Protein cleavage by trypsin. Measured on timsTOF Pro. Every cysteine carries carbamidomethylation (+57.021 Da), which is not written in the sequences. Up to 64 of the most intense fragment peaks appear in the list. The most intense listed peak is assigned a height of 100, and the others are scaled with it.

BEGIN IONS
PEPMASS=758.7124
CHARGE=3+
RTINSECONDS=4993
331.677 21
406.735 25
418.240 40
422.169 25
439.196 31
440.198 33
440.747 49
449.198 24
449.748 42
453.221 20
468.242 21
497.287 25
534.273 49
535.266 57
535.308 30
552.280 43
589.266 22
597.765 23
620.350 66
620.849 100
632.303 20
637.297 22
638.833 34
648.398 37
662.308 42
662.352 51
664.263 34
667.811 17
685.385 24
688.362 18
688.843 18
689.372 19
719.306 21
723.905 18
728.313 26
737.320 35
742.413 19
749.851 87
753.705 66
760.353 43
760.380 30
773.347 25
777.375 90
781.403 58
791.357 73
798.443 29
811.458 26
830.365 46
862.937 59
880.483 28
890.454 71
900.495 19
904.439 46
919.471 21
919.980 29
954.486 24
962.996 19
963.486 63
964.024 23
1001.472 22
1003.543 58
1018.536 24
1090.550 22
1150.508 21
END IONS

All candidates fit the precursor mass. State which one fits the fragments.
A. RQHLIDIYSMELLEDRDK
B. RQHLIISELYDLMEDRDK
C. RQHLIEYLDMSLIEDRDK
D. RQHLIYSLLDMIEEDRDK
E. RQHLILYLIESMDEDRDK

The answer is D.

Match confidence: 90%
Ions assigned: y3 (418.240); y5 (662.308); y6 (791.357); y7 (904.439); y9 (1150.508); y10^2 (632.303); y11^2 (688.843); b4 (535.308); b5 (648.398); b6 (811.458); b7^2 (449.748); b10^2 (620.350); b12^2 (742.413); y6-H2O (773.347); b7-H2O (880.483); b7-H2O^2 (440.747); b8-H2O^2 (497.287); b14-NH3^2 (862.937); b10^2+i (620.849)